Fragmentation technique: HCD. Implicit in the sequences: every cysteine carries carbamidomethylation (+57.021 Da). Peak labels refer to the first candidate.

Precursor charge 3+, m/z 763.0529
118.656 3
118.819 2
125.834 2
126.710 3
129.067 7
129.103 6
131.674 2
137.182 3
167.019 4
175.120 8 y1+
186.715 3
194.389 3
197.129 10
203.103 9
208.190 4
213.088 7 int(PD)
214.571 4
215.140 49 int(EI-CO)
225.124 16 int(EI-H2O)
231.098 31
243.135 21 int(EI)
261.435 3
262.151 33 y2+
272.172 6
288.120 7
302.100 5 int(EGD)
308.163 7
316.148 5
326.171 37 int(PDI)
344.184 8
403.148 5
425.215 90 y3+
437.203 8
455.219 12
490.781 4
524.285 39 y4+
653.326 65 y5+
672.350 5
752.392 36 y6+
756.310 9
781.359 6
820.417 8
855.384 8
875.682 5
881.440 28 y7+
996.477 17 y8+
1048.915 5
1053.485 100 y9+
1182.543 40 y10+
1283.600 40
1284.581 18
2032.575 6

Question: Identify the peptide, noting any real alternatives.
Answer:
1. PPPDIKKEISEGDEVEVYSR [99%]

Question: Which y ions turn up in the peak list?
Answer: y1, y2, y3, y4, y5, y6, y7, y8, y9 and y10.

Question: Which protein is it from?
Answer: RNA-binding protein FXR1 (FXR1, P51114), residues 51 to 70.